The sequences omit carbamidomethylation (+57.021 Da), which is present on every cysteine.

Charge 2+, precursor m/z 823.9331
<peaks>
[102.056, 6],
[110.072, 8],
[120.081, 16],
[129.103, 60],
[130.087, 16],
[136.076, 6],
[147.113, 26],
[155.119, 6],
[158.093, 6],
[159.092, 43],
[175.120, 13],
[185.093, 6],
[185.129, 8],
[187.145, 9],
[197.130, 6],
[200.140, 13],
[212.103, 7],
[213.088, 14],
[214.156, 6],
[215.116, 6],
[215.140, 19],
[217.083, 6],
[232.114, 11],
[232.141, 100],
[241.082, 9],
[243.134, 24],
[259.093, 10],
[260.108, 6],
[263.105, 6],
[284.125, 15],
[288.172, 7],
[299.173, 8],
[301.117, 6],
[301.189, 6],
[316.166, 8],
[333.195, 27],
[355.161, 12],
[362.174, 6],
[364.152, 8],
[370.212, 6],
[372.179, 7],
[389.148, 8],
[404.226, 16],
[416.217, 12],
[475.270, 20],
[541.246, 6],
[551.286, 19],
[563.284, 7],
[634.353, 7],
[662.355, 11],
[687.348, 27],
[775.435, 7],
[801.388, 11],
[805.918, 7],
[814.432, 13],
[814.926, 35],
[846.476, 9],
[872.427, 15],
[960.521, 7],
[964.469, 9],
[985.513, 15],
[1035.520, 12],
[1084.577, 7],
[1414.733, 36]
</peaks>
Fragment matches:
  120.081 immonium F
  129.103 y1-H2O
  130.087 y1-NH3
  147.113 y1
  159.092 immonium W
  200.140 b2
  284.125 internal PDA
  299.173 internal LAN
  301.189 b3
  316.166 y2-NH3
  333.195 y2
  355.161 internal PDAA
  362.174 internal DFV
  364.152 internal TDF
  404.226 y3
  416.217 b4
  475.270 y4
  541.246 internal PDAAW
  563.284 b5
  634.353 a6
  662.355 b6
  687.348 y6
  775.435 b7
  801.388 y7
  814.926 prec-H2O++
  846.476 b8
  872.427 y8
  960.521 b9
  985.513 y9
  1084.577 y10
Sequence: KATDFVLANPDAAWK (0.99)
Mass error: +3.2 ppm | Intensity explained: 53% | Backbone bonds with an ion: 12 of 14 | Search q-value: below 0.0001 | Protein match: 4-amino-5-hydroxymethyl-2-methylpyrimidine phosphate synthase (nmt-1, A7UXC1) | Protein positions: 226-240 | Order not shown by the fragments: K1-A2, P10-D11

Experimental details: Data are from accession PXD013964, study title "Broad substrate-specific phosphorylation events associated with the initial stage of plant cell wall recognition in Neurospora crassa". The biological source of the sample is Neurospora crassa. The sample: strain: FGSC 2489; genotype: wild type; medium: Vogel's salts, pre-grown on 2% sucrose; treatment: D-xylose; dose: 2 mM; time: 2 minute. Digest: trypsin. MS instrument: Q Exactive.